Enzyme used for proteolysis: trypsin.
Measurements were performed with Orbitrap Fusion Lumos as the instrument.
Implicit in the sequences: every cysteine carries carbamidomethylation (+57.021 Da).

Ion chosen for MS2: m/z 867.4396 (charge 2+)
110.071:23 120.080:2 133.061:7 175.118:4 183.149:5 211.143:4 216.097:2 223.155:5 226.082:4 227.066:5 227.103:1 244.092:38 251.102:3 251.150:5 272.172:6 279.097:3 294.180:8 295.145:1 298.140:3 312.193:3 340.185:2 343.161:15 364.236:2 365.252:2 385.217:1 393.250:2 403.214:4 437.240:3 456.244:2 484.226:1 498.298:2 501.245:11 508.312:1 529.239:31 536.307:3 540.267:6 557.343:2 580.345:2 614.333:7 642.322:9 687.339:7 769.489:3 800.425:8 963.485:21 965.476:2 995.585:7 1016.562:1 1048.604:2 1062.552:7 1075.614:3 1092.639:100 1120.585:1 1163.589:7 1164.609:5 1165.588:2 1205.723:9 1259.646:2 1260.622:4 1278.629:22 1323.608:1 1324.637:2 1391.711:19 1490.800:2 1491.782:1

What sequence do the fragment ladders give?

Converting the precursor at m/z 867.4396 (2+) to neutral mass gives 1732.865 Da.

y series from the C-terminal end, starting value H2O + H+ (19.018):
y1 175.118: +156.100 = R
y2 272.172: +97.054 = P
y3 403.214: +131.042 = M
y4 540.267: +137.053 = H
y5 687.339: +147.072 = F
y6 800.425: +113.086 = L/I
y7 963.485: +163.060 = Y
y8 1062.552: +99.067 = V
y10 1278.629: +216.077 = maybe D + T, or E + S; order not shown
y11 1391.711: +113.082 = L/I
The last y ion falls 342.16 short of MH+, which corresponds to maybe R + W; order not shown

The b series is read from the N-terminus and starts from a proton (1.007):
b2 244.092: +243.085 = maybe D + Q, or E + N, or G + W; order not shown
b3 343.161: +99.069 = V
b4 456.244: +113.083 = L/I

So far the sequence reads [243.085 Da]VL[216.077 Da]VYLFHMPR, with masses in place of the unread parts. Each L may be isoleucine.

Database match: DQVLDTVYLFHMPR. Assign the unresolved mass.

DQ accounts for the 243.085 gap (calc. 243.086).
DT accounts for the 216.077 gap (calc. 216.075).
Total: 1732.861 Da calculated, 1732.865 Da from the precursor.

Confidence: 0.99
Fragment ions:
- 110.071: Imm-H
- 120.080: Imm-F
- 175.118: y1
- 216.097: a2
- 226.082: b2-H2O
- 227.066: b2-NH3
- 244.092: b2
- 272.172: y2
- 343.161: b3
- 403.214: y3
- 456.244: b4
- 540.267: y4
- 687.339: y5
- 800.425: y6
- 963.485: y7
- 1062.552: y8
- 1260.622: y10-H2O
- 1278.629: y10
- 1391.711: y11